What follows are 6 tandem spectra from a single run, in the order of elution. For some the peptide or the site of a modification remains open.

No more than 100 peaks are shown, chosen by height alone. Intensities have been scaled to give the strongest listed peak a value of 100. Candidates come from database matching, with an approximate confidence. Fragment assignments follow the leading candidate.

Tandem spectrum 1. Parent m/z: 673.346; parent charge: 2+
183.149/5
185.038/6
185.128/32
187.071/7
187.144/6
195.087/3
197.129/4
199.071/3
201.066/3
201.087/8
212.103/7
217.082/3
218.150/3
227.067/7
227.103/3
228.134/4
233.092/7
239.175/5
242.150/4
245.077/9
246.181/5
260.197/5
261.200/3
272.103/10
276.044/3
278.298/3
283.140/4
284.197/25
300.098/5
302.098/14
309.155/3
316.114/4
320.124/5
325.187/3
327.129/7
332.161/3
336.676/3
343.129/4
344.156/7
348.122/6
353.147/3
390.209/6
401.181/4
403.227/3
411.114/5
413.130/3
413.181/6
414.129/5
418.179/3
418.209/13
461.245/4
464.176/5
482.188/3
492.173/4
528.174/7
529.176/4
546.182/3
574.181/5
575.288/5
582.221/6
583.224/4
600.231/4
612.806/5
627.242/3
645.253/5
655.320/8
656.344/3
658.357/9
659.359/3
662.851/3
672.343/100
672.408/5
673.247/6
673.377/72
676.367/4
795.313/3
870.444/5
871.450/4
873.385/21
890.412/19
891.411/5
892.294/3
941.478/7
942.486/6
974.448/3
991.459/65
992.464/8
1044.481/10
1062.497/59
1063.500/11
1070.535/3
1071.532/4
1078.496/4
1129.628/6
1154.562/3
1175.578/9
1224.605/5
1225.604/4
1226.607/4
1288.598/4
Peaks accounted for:
390.209  y3
461.245  y4
575.288  y5
336.676  y6^2
890.412  y7
991.459  y8
1062.497  y9
1175.578  y10
284.197  b3
655.320  y6-NH3
873.385  y7-NH3
1044.481  y9-H2O
656.344  b6-H2O
283.140  int. PNA
891.411  y7 M+1
992.464  y8 M+1
1063.500  y9 M+1
Top hit: GLLATW[+31.9898]PNASQR
Probability correct: 0.90
Alternative assignments: -
Elemental formula: C58H92N18O19
Explained intensity: 31%
Source protein: Glutamate synthase [NADPH] large chain (gltB, Q8KFC6)
Organism: Chlorobaculum tepidum
Measured neutral mass: 1344.677 Da

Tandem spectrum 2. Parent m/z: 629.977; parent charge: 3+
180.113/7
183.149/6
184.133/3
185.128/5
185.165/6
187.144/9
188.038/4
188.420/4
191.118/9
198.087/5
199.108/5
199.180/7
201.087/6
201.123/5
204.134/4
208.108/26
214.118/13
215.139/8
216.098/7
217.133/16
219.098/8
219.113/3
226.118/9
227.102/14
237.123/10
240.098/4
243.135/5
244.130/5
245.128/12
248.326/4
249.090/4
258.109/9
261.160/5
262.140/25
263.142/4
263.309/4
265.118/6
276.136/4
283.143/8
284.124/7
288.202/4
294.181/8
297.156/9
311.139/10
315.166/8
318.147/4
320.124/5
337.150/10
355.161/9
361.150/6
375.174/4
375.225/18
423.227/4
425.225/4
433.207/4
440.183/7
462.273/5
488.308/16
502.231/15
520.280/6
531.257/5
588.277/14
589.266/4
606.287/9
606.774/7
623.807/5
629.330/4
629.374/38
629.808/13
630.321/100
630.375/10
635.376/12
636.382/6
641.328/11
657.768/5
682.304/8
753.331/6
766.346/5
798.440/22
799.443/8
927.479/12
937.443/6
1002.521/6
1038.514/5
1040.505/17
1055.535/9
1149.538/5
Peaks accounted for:
262.140  y2
375.225  y3
488.308  y4
635.376  y5
798.440  y6
927.479  y7
1055.535  y8
641.328  y10^2
214.118  b2
315.166  b3
606.287  b6
244.130  y2-H2O
1038.514  y8-NH3
297.156  b3-H2O
531.257  b5-H2O
588.277  b6-H2O
589.266  b6-NH3
226.118  int. AGP
284.124  int. GPE
337.150  int. PEQ-H2O
355.161  int. PEQ
440.183  int. EYF
263.142  y2 M+1
636.382  y5 M+1
799.443  y6 M+1
Top hit: VNTYAGPEQEYFLIDK isolated at M+1
Probability correct: 0.99
Alternative assignments: -
Elemental formula: C87H127N19O28
Explained intensity: 32%
Source protein: Glutamine synthetase (glnA, Q8KCK4)
Organism: Chlorobaculum tepidum
Measured neutral mass: 1886.909 Da (M+1 peak)

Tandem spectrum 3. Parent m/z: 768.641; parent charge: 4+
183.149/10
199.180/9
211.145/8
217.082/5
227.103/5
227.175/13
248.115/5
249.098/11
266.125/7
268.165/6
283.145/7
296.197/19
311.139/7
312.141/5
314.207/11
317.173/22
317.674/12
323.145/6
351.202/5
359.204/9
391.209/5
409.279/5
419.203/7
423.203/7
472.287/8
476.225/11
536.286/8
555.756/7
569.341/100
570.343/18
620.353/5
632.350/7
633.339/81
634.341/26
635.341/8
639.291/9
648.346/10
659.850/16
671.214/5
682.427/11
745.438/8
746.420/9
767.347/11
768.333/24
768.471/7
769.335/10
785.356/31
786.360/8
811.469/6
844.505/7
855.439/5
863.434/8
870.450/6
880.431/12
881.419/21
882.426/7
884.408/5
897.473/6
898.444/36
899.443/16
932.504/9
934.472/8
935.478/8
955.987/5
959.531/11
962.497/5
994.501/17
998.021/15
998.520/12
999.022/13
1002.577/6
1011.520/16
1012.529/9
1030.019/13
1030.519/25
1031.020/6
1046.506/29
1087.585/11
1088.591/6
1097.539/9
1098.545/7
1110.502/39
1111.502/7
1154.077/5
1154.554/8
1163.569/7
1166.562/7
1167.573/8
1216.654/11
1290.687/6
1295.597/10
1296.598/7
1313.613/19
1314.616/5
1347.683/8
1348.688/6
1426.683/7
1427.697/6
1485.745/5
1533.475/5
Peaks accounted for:
423.203  y3
536.286  y4
633.339  y5
317.173  y5^2
746.420  y6
962.497  y8
1030.019  y20^2
266.125  b2
323.145  b3
785.356  b7
898.444  b8
1011.520  b9
359.204  y3-CH4SO
472.287  y4-CH4SO
569.341  y5-CH4SO
682.427  y6-CH4SO
811.469  y7-CH4SO
1347.683  y13-CH4SO
998.021  y20-CH4SO^2
248.115  b2-H2O
249.098  b2-NH3
419.203  b4-NH3
476.225  b5-NH3
639.291  b6-NH3
880.431  b8-H2O
881.419  b8-NH3
994.501  b9-NH3
870.450  a8
268.165  int. IPG
317.674  y5^2 M+1
570.343  y5-CH4SO M+1
634.341  y5 M+1
635.341  y5 M+2
786.360  b7 M+1
882.426  b8-NH3 M+1
899.443  b8 M+1
998.520  y20-CH4SO^2 M+1
999.022  y20-CH4SO^2 M+2
1012.529  b9 M+1
1030.519  y20^2 M+1
1031.020  y20^2 M+2
1348.688  y13-CH4SO M+1
Top hit: QHGIGYEIIPGITAAHGASAYSEIPLTM[+15.9949]R isolated at M+2
Probability correct: 0.90
Alternative assignments: -
Elemental formula: C136H213N37O42S
Explained intensity: 56%
Source protein: uroporphyrinogen-III C-methyltransferase (CT2238, Q8KAC5)
Organism: Chlorobaculum tepidum
Measured neutral mass: 3070.535 Da (M+2 peak)

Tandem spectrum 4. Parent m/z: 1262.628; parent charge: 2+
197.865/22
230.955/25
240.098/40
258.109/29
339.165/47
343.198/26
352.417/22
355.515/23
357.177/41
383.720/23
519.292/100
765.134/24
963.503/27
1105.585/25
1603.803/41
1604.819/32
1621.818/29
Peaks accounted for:
519.292  y5
963.503  y9
1603.803  y15
258.109  b2
357.177  b3
240.098  b2-H2O
339.165  b3-H2O
343.198  int. TQI
1604.819  y15 M+1
Top hit: EQVLFSSEPNSTQIIAEMPGFAK isolated at M+1
Probability correct: 0.60
Alternative assignments: -
Measured neutral mass: 2523.241 Da (M+1 peak)

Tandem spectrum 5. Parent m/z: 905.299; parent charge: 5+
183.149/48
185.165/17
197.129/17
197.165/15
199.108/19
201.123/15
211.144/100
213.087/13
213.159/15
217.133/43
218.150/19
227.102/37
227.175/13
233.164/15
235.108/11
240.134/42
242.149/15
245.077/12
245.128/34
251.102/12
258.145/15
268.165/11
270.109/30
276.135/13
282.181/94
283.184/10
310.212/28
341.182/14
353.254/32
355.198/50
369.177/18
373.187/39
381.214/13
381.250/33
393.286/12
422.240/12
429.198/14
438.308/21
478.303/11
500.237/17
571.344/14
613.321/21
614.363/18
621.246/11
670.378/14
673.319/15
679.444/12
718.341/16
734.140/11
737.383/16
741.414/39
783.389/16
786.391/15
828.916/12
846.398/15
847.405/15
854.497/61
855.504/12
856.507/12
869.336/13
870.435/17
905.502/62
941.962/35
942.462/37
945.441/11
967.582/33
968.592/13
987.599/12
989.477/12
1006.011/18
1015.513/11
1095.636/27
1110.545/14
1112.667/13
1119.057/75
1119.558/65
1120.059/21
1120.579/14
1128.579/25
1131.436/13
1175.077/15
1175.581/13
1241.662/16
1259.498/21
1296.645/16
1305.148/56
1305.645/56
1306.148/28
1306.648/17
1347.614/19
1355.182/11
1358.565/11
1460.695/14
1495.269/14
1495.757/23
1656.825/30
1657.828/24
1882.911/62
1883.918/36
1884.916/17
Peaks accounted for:
218.150  y2
381.214  y3
673.319  y5
1347.614  y11
1460.695  y12
1656.825  y14
828.916  y14^2
1882.911  y16
941.962  y16^2
1006.011  y17^2
1119.057  y19^2
1305.148  y22^2
870.435  y22^3
1495.269  y26^2
670.378  b6
741.414  b7
854.497  b8
967.582  b9
1095.636  b10
201.123  y2-NH3
1110.545  y19-NH3^2
1296.645  y22-NH3^2
268.165  int. VPA
282.181  int. PAL
310.212  int. PLV
355.198  int. PEK
373.187  int. PFQ
381.250  int. LVPA
429.198  int. DELA
438.308  int. KPLV
478.303  int. PLVPA
283.184  int. PAL M+1
855.504  b8 M+1
856.507  b8 M+2
942.462  y16^2 M+1
968.592  b9 M+1
1119.558  y19^2 M+1
1120.059  y19^2 M+2
1305.645  y22^2 M+1
1306.148  y22^2 M+2
1306.648  y22^2 M+3
1657.828  y14 M+1
1883.918  y16 M+1
1884.916  y16 M+2
Top hit: KIDELAALLQKPLVPALVPFQPEKPEPVISNTTRDEYYAK isolated at M+1
Probability correct: 0.90
Alternative assignments: -
Elemental formula: C209H334N50O61
Explained intensity: 53%
Source protein: Anthranilate synthase component 1 (trpE, Q8KCH3)
Organism: Chlorobaculum tepidum
Measured neutral mass: 4521.459 Da (M+1 peak)

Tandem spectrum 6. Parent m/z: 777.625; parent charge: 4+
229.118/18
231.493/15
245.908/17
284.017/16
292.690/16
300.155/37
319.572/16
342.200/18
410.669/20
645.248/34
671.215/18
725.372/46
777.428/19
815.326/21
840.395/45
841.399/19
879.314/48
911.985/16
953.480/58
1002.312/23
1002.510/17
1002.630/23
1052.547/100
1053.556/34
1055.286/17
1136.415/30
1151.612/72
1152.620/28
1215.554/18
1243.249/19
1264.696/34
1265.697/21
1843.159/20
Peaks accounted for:
725.372  y6
840.395  y7
953.480  y8
1052.547  y9
1151.612  y10
1264.696  y11
645.248  b5
879.314  b7
1136.415  b9
229.118  int. DL
300.155  int. LAD
342.200  int. DLL
841.399  y7 M+1
1053.556  y9 M+1
1152.620  y10 M+1
1265.697  y11 M+1
Top hit: DRDEESM[+15.9949]QEFFLADLLVVLDANLHDR isolated at M+1
Probability correct: 0.90
Alternative assignments: -
Elemental formula: C134H208N36O47S
Explained intensity: 67%
Source protein: DHH family protein (CT1181, Q8KD73)
Organism: Chlorobaculum tepidum
Measured neutral mass: 3106.471 Da (M+1 peak)

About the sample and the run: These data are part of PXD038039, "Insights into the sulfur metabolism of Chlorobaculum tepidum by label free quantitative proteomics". The sample is from Chlorobaculum tepidum TLS. Sample details: material: whole cell lysate; time: 40 hours post incubation. Proteins were cut into peptides with trypsin. Fragmentation method: HCD.